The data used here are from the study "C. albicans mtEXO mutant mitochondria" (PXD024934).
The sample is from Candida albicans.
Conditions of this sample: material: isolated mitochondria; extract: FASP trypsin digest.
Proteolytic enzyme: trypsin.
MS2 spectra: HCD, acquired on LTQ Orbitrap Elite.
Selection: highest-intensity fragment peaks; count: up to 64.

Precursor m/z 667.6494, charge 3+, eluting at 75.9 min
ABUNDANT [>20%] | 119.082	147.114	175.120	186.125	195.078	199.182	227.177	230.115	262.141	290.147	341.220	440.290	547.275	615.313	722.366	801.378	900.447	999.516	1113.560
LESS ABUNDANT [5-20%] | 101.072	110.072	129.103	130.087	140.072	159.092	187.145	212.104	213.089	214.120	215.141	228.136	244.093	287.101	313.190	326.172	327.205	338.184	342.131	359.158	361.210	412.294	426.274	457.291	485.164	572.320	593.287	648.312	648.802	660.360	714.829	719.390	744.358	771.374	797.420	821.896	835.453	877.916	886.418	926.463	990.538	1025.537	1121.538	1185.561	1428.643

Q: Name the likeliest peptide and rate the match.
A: TQETLDQC[Carbamidomethyl]VEHIGEVDK
Estimated confidence: secure
Lower-ranked matches: none close

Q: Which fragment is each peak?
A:
230.12,b2
547.28,y5
262.14,y2
147.11,y1
129.10,y1-H2O
926.46,y8
648.80,y11-NH3 2+
797.42,y7
714.83,y12 2+
213.09,b2-NH3
660.36,y6
130.09,y1-NH3
101.07,immonium Q
1185.56,y10
771.37,y13 2+
361.21,y3
1025.54,y9
212.10,b2-H2O
110.07,immonium H
821.90,y14 2+
359.16,b3
886.42,y15 2+
1428.64,y12
593.29,y10 2+
648.31,y11-H2O 2+
342.13,b3-NH3

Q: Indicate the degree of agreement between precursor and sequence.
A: Expected m/z 667.6458; deviation +5.3 ppm.

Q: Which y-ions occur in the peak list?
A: y1, y2, y3, y5, y6, y7, y8, y9, y10, y12, y13, y14 and y15.